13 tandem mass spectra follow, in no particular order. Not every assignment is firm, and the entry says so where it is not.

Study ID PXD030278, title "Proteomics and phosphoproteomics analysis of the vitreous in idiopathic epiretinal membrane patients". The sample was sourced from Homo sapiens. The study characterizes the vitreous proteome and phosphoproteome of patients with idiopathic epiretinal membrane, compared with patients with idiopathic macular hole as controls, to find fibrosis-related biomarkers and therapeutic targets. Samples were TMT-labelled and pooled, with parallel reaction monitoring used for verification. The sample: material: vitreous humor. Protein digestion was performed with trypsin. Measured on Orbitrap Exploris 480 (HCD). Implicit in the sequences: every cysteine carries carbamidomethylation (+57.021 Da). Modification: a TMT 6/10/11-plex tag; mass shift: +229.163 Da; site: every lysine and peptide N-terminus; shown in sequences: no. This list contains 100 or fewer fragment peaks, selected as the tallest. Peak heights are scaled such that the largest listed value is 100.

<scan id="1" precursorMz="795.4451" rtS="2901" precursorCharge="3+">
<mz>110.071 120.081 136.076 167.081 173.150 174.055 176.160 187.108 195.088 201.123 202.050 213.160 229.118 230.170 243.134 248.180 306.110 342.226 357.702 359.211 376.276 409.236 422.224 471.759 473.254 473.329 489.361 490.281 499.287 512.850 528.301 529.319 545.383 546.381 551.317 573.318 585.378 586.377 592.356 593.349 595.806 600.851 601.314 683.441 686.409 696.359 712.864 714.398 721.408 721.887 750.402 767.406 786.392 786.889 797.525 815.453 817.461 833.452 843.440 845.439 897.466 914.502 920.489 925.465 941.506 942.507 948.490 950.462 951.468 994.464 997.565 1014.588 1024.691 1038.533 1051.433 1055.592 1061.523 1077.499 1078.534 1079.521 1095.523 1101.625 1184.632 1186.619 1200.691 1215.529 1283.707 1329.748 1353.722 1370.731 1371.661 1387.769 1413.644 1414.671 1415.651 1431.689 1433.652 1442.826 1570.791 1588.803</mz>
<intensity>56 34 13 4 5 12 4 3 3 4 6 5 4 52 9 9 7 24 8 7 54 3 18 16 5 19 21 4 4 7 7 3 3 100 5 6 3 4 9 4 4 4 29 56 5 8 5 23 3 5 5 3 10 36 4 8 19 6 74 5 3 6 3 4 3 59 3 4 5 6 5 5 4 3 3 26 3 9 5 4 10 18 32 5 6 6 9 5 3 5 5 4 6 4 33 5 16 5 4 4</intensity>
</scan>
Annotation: y1 +K = 376.276; y2 +L = 489.361; y3 +G = 546.381; y4 +H = 683.441; y4^2+ = 342.226; y6 +W(diox)L = 1014.588; y7 +S = 1101.625; y7^2+ = 551.317; y8 +V = 1200.691; y8^2+ = 600.851; y9 +E = 1329.748; y10 +L = 1442.826; b1 +E = 359.211; b2 +N = 473.254; b3 +Q = 601.314; b4 +L = 714.398; b5 +E = 843.440; b6 +V = 942.507; b7 +L = 1055.592; b8 +E = 1184.632; b9 +V = 1283.707; b10 +S = 1370.731; b11 +W(diox) = 1588.803; b14^2+ +LHG = 948.490; y6-NH3 = 997.565; y6-NH3^2+ = 499.287; b10-NH3 = 1353.722; b11-H2O = 1570.791; a3 = 573.318; internal VS = 187.108; internal HG = 195.088; internal EV-CO = 201.123; internal VL = 213.160; internal EV = 229.118; internal LE = 243.134; internal SW(diox) = 306.110; Imm-H = 110.071; tag ion = 230.170
Top candidate: ENQLEVLEVSW(diox)LHGLK (prob. 90%)
Modifications: dioxidation on W11 | Share of listed intensity explained: 61% | Bond coverage: 15 of 15 | Organism: Homo sapiens | Observed mass: 2383.313 Da | Order taken from the database: none

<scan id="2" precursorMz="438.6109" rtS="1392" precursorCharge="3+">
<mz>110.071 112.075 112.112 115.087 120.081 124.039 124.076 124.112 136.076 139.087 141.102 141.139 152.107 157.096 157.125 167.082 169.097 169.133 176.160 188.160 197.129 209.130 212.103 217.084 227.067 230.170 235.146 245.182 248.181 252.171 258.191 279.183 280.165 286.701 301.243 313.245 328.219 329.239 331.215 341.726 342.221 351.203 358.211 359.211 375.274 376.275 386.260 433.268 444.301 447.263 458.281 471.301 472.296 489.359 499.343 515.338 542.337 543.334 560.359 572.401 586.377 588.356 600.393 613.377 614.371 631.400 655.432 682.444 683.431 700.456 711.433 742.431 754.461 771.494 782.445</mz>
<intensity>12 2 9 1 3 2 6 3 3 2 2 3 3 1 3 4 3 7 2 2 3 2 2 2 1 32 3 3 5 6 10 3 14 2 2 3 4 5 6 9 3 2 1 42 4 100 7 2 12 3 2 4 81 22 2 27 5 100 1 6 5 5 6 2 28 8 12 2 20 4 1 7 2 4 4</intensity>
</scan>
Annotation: y1 +K = 376.275; y2 +I = 489.359; y2^2+ = 245.182; y3 +T(-h2o) = 572.401; y3^2+ = 286.701; y4 +Q = 700.456; y5 +A = 771.494; b1 +E = 359.211; b2 +L = 472.296; b3 +A = 543.334; b4 +A = 614.371; b5 +Q = 742.431; y4-H2O = 682.444; y4-NH3 = 683.431; y4-H2O^2+ = 341.726; y4-NH3^2+ = 342.221; y5-NH3 = 754.461; a1 = 331.215; a2 = 444.301; a3 = 515.338; a4 = 586.377; internal T(-h2o)I-CO = 169.133; internal T(-h2o)I = 197.129; internal QT(-h2o) = 212.103; tag ion = 230.170
Top candidate: ELAAQT(-h2o)IK (prob. 90%)
Modifications: dehydration on T6 | Share of listed intensity explained: 73% | Bond coverage: 7 of 7 | Organism: Homo sapiens | Observed mass: 1312.811 Da | Order taken from the database: none

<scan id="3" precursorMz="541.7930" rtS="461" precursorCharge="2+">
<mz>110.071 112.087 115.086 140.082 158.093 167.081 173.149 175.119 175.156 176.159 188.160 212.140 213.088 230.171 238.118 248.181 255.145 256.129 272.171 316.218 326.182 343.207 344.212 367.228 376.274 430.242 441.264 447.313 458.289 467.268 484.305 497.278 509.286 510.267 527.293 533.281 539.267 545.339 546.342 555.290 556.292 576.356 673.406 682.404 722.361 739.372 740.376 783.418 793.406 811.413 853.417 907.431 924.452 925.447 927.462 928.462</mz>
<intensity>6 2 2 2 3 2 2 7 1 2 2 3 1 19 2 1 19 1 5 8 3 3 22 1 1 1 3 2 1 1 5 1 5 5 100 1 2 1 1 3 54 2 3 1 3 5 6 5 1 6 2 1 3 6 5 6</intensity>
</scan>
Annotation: y1 +R = 175.119; y2 +P = 272.171; y3 +A = 343.207; y4 +S = 430.242; y5 +P = 527.293; y7 +PN(deam) = 739.372; b1 +N = 344.212; b2 +P = 441.264; b3 +N(deam) = 556.292; b5 +PS = 740.376; b6 +A = 811.413; y1-NH3 = 158.093; y2-NH3 = 255.145; y3-NH3 = 326.182; y5-H2O = 509.286; y5-NH3 = 510.267; b3-NH3 = 539.267; b5-H2O = 722.361; b6-H2O = 793.406; a1 = 316.218; a6 = 783.418; precursor-NH3^2+ = 533.281; internal PN(deam) = 213.088; internal PSA-H2O = 238.118; internal PSA = 256.129; Imm-R-NH3 = 112.087; tag ion = 230.171
Top candidate: NPN(deam)PSAPR (prob. 99%)
Modifications: deamidation on N3 | Share of listed intensity explained: 81% | Bond coverage: 7 of 7 | Organism: Homo sapiens | Observed mass: 1081.571 Da | Order taken from the database: none

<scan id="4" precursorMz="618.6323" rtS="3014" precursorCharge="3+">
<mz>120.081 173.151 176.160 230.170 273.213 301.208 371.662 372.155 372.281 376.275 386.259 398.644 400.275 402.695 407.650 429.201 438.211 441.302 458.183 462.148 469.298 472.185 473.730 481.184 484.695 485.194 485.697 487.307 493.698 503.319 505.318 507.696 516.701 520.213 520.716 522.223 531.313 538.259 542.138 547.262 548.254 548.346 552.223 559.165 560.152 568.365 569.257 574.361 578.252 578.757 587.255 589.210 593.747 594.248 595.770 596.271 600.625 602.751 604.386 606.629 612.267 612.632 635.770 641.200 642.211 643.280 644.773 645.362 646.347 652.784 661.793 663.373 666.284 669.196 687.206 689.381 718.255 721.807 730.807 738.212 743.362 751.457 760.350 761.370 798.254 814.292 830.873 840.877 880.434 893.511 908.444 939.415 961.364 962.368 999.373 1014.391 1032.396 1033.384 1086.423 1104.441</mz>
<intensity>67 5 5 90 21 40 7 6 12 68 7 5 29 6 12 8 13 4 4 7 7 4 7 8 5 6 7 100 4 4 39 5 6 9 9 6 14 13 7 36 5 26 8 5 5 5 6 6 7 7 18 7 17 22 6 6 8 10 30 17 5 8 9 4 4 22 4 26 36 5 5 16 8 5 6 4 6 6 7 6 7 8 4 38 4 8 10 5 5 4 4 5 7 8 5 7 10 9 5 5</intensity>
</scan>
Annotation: no assignments
Top candidate: no confident match
Observed mass: 1852.875 Da

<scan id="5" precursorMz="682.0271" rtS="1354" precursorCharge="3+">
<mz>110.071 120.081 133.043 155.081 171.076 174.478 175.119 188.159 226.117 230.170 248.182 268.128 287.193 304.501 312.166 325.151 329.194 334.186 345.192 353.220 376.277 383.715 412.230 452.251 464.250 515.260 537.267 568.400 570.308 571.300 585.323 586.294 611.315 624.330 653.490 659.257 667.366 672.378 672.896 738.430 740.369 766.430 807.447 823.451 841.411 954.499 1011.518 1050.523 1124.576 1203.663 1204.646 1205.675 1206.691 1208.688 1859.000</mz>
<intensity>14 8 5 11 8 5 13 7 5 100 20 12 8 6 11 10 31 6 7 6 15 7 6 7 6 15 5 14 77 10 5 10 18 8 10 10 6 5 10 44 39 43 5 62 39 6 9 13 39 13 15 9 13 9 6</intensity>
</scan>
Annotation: y1 +R = 175.119; y3 +PG = 329.194; y5 +GE = 515.260; y6 +A = 586.294; y8 +GP = 740.369; y9 +T = 841.411; y10 +L = 954.499; y11 +G = 1011.518; y12 +P(ox) = 1124.576; y13^2+ +P = 611.315; b1 +G = 287.193; b4 +P(ox)P(ox)G = 570.308; b5 +P = 667.366; b6 +V = 766.430; b7 +G = 823.451; b11 = 1203.663; y3-NH3 = 312.166; a6 = 738.430; internal GP = 155.081; internal P(ox)G = 171.076; internal GPA = 226.117; internal P(ox)GP = 268.128; internal GPP(ox)G = 325.151; internal PVGPP(ox) = 464.250; internal P(ox)P(ox)GPVG = 537.267; tag ion = 230.170
Top candidate: GP(ox)P(ox)GPVGPP(ox)GLTGPAGEPGR (prob. 70%)
Observed mass: 2043.059 Da

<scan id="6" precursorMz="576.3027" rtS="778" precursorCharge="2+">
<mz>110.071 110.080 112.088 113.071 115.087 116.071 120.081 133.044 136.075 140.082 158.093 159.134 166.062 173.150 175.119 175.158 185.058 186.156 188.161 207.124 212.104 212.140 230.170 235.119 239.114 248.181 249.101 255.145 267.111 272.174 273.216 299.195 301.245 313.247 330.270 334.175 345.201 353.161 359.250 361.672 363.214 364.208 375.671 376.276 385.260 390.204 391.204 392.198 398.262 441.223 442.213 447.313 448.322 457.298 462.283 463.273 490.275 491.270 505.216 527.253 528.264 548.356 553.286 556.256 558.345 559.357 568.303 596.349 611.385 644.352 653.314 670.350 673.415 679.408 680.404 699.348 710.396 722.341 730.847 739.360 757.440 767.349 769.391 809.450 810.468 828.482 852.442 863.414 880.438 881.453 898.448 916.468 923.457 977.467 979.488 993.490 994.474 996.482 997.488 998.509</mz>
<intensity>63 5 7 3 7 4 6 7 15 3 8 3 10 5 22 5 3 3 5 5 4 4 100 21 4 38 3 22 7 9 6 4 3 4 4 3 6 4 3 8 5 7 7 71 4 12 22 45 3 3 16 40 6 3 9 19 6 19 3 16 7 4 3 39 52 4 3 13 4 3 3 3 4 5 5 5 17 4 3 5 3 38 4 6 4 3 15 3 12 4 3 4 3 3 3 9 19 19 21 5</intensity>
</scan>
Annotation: y1 +R = 175.119; y2 +P = 272.174; y3 +L = 385.260; y5 +PN = 596.349; y6 +N = 710.396; b1 +D = 345.201; b2 +D(-h2o) = 442.213; b3 +N = 556.256; b4 +P = 653.314; b5 +N = 767.349; b6 +L = 880.438; y1-NH3 = 158.093; y2-NH3 = 255.145; b6-NH3 = 863.414; a3 = 528.264; a5 = 739.360; a6 = 852.442; Imm-R-NH3 = 112.088; tag ion = 230.170
Top candidate: DD(-h2o)NPNLPR (prob. 85%); or D(-h2o)DNPNLPR (prob. 5%)
Modifications: dehydration on D2 | Share of listed intensity explained: 31% | Bond coverage: 7 of 7 | Organism: Homo sapiens | Observed mass: 1150.591 Da | Order taken from the database: none

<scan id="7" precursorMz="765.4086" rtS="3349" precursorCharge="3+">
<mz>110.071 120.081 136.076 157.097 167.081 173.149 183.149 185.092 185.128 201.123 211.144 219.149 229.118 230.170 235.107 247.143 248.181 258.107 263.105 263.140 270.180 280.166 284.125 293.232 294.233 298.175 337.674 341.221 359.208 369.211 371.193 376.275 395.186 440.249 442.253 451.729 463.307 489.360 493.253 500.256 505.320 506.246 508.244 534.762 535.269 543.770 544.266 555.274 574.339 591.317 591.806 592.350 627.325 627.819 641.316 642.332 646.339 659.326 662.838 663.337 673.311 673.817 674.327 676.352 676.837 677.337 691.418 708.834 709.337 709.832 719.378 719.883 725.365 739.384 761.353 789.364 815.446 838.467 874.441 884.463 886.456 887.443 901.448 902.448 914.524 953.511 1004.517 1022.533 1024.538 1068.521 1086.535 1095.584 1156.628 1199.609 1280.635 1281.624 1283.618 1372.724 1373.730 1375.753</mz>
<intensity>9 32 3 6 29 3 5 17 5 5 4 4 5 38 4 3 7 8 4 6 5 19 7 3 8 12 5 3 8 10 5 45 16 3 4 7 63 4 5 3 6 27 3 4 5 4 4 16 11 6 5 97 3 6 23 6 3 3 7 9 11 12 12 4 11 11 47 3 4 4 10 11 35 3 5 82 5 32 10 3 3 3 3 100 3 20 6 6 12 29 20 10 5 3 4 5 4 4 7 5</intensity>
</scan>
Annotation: y1 +K = 376.275; y2 +S = 463.307; y3 +E = 592.350; y4 +V = 691.418; y6 +DF = 953.511; y7 +A = 1024.538; y8 +A = 1095.584; b1 +E = 359.208; b2 +M(ox) = 506.246; b4 +PA = 674.327; b5 +D = 789.364; b6 +L = 902.448; b8 +PS = 1086.535; b9 +L = 1199.609; y3-H2O = 574.339; y15-NH3^2+ = 886.456; b5-CH4SO = 725.365; b8-CH4SO = 1022.533; b8-H2O = 1068.521; a4 = 646.339; internal PS-CO = 157.097; internal PS-H2O = 167.081; internal LP-CO = 183.149; internal PS = 185.092; internal LA = 185.128; internal SL = 201.123; internal LP = 211.144; internal FV-CO = 219.149; internal DL = 229.118; internal FV = 247.143; internal AAD = 258.107; internal LPS-H2O = 280.166; internal PAD = 284.125; internal LPS = 298.175; internal PSLA = 369.211; internal LAAD = 371.193; internal PSLAA = 440.249; internal PSLAAD = 555.274; Imm-F = 120.081; tag ion = 230.170
Top candidate: EM(ox)PADLPSLAADFVESK (prob. 90%)
Modifications: oxidation on M2 | Share of listed intensity explained: 69% | Bond coverage: 13 of 16 | Organism: Homo sapiens | Observed mass: 2293.204 Da | Order taken from the database: P3-A4, P7-S8, D12-F13

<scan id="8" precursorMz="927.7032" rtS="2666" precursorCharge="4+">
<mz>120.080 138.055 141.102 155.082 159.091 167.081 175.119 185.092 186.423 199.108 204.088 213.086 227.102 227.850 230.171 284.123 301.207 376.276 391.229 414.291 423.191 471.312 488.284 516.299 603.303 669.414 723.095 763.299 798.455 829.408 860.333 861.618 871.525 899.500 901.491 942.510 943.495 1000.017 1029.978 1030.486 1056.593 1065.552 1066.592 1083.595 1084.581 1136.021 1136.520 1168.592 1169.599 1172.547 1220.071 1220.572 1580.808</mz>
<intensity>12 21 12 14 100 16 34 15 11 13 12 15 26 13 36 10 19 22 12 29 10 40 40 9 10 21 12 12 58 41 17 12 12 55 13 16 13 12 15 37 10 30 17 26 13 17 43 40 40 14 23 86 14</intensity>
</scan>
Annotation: y1 +R = 175.119; y4 +EAI = 488.284; y5 +D = 603.303; y7 +PE = 829.408; y10 +PEL = 1168.592; y20^2+ = 1029.978; y22^2+ +PD = 1136.021; y24^2+ +PA = 1220.071; b1 +A = 301.207; b2 +I = 414.291; b3 +G = 471.312; b5 +PT = 669.414; b6 +E = 798.455; b7 +T = 899.500; b9 +PS = 1083.595; internal GP = 155.082; internal PS-H2O = 167.081; internal PS = 185.092; internal PT = 199.108; internal PD = 213.086; internal PE = 227.102; internal APD = 284.123; Imm-W = 159.091; tag ion = 230.171; y22^2+ isotope = 1136.520; y10 isotope = 1169.599
Top candidate: AIGPTETPSWPAPDAAAEDSPGVAPELPEDEAIR with a sodium ion in place of a proton (+21.982 Da) (unlocalised) (prob. 40%)
Observed mass: 3706.784 Da

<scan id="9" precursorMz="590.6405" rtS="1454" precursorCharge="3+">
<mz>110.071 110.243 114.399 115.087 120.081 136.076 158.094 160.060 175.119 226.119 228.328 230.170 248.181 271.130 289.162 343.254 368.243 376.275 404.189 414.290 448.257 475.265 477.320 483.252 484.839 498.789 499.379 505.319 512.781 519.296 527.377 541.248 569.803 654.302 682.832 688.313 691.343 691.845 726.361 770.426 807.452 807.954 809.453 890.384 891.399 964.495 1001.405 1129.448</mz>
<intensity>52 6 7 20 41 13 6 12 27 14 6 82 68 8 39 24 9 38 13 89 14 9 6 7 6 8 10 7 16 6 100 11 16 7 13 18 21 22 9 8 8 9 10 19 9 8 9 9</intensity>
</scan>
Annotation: y1 +R = 175.119; y2 +N = 289.162; y3 +N(deam) = 404.189; y4 +H = 541.248; y4^2+ = 271.130; y5 +F = 688.313; y7 +SD = 890.384; b1 +L = 343.254; b2 +A = 414.290; b3 +I = 527.377; y1-NH3 = 158.094; y8-NH3 = 1001.405; a3 = 499.379; internal PQ = 226.119; Imm-H = 110.071; Imm-F = 120.081; tag ion = 230.170
Top candidate: LAIPQQSDFHN(deam)NR (prob. 98%)
Modifications: deamidation on N11 | Share of listed intensity explained: 58% | Bond coverage: 9 of 12 | Organism: Homo sapiens | Observed mass: 1768.900 Da | Order taken from the database: P4-Q6, S7-D8

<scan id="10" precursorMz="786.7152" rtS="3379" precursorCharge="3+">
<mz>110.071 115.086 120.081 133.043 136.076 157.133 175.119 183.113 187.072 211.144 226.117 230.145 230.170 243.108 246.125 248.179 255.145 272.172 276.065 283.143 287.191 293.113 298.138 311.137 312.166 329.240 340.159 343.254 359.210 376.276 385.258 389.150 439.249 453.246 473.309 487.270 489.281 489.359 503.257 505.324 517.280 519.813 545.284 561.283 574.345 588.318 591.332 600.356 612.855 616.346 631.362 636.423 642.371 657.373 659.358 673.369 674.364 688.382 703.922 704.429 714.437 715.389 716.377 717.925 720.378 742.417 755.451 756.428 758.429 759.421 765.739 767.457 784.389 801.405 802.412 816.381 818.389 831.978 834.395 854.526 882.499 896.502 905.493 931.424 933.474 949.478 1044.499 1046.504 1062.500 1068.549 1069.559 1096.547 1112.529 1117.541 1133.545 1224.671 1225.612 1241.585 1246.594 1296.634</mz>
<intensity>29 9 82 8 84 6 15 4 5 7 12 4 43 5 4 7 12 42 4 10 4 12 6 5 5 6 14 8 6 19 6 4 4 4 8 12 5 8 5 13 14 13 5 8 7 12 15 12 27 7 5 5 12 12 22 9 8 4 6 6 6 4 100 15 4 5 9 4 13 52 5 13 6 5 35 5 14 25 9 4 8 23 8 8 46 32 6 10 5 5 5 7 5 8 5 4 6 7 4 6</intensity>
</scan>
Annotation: no assignments
Top candidate: not identified
Observed mass: 2357.124 Da

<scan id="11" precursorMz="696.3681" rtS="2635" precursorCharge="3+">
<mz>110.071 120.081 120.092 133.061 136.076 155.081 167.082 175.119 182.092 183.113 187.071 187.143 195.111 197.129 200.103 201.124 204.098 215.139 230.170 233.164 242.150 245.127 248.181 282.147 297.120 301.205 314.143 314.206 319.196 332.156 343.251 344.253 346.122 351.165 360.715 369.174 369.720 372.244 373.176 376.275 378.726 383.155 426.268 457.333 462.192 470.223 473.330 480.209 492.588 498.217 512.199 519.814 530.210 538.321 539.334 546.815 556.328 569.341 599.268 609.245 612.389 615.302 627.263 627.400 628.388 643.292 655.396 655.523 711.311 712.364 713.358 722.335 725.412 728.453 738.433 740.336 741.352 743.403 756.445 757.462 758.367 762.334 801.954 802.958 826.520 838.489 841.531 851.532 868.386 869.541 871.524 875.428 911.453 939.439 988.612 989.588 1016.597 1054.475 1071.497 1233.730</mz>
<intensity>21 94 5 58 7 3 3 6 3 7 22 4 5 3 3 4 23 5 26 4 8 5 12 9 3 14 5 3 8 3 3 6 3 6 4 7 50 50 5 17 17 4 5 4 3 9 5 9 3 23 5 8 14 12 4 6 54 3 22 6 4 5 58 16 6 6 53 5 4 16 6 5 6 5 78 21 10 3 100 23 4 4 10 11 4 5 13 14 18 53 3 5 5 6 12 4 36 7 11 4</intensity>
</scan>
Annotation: y1 +N = 133.061; y2 +A = 204.098; y3 +Q = 332.156; y10 = 1071.497; b1 +A = 301.205; b2 +A = 372.244; b4 +PS = 556.328; b5 +V = 655.396; b6 +T = 756.445; b8 +LF = 1016.597; y2-NH3 = 187.071; y3-H2O = 314.143; y10-NH3 = 1054.475; b4-H2O = 538.321; b6-H2O = 738.433; a2 = 344.253; a5 = 627.400; a6 = 728.453; internal VT-H2O = 183.113; internal TL-CO = 187.143; internal PP = 195.111; internal TL-H2O = 197.129; internal QA = 200.103; internal VT = 201.124; internal TL = 215.139; internal LQ = 242.150; internal FP = 245.127; internal PPS = 282.147; internal VTL = 314.206; internal SEE = 346.122; internal PPSS = 369.174; internal PPSSE = 498.217; internal PSSEE = 530.210; internal PPSSEE = 627.263; internal PSSEEL = 643.292; Imm-F = 120.081; tag ion = 230.170
Top candidate: AAPSVTLFPPSSEELQAN (prob. 99%)
Modifications: only the fixed ones | Share of listed intensity explained: 60% | Bond coverage: 9 of 17 | Observed mass: 2086.082 Da | Order taken from the database: P3-S4, L7-F8, P9-L15

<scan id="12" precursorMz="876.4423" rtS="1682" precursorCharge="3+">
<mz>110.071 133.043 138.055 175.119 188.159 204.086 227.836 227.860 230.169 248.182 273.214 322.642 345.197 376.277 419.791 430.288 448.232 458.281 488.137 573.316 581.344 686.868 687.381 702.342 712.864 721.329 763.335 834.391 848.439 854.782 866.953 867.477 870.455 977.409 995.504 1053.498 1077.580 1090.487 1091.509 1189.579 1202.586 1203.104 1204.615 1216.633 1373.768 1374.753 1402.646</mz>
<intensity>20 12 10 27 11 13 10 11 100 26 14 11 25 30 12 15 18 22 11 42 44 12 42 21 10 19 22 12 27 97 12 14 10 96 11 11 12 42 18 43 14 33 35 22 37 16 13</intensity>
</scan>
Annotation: y1 +K = 376.277; b1 +D = 345.197; b2 +I = 458.281; b3 +D = 573.316; b4 +E = 702.342; b6 +CD = 977.409; b7 +I = 1090.487; b8 +V = 1189.579; b13^2+ = 995.504; y9-CH4SO = 1373.768; a2 = 430.288; precursor-CH4SO^3+ = 854.782; Imm-C(cam) = 133.043; tag ion = 230.169
Top candidate: DIDECDIVPDACKGGM(ox)K as its M+1 isotope (prob. 85%); or DIDECDIVP(ox)DACKGGMK as its M+1 isotope (prob. 10%)
Modifications: oxidation on M16 | Share of listed intensity explained: 50% | Bond coverage: 9 of 16 | Organism: Homo sapiens | Observed mass: 2626.305 Da (M+1 peak) | Order taken from the database: C5-D6, P9-K13, G14-M16

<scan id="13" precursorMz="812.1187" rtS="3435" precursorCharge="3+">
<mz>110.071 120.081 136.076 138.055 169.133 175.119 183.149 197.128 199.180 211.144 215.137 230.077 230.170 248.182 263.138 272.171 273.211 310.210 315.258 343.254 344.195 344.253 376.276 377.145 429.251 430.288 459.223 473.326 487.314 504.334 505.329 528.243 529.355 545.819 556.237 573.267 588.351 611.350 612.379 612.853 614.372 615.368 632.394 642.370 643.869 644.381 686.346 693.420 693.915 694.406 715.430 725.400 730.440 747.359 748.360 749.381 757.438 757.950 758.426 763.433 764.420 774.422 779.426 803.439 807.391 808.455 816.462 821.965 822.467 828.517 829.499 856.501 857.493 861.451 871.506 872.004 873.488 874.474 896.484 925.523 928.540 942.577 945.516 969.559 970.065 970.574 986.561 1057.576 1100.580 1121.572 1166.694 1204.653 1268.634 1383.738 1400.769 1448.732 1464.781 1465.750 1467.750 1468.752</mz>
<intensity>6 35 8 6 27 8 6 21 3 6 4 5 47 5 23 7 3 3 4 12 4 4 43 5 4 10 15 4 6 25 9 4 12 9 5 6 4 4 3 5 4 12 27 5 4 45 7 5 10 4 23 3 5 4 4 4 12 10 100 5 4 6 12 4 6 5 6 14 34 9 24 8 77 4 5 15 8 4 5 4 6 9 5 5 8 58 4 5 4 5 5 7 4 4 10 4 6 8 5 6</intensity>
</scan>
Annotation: y1 +K = 376.276; y2 +Q = 504.334; y3 +Q = 632.394; y4 +M(ox) = 779.426; y7 +DNL = 1121.572; y10 +PVF = 1464.781; b1 +I = 343.254; b2 +S = 430.288; b3 +V = 529.355; b4 +N(deam) = 644.381; b5 +N = 758.426; b6 +V = 857.493; b7 +L = 970.574; b9 +PV = 1166.694; y2-NH3 = 487.314; y3-NH3 = 615.368; y4-CH4SO = 715.430; y5-CH4SO = 828.517; y8-CH4SO = 1204.653; y10-CH4SO = 1400.769; a1 = 315.258; a6 = 829.499; a7 = 942.577; internal PV-CO = 169.133; internal LP-CO = 183.149; internal PV = 197.128; internal LP = 211.144; internal N(deam)N = 230.077; internal VLP = 310.210; internal PVF = 344.195; internal FDN = 377.145; internal PVFD = 459.223; internal PVFDN = 573.267; internal PVFDNL = 686.346; Imm-F = 120.081; tag ion = 230.170
Top candidate: ISVN(deam)NVLPVFDNLM(ox)QQK (prob. 98%)
Modifications: deamidation on N4 and oxidation on M14 | Share of listed intensity explained: 64% | Bond coverage: 13 of 16 | Organism: Homo sapiens | Observed mass: 2433.334 Da | Order taken from the database: P8-V9, D11-L13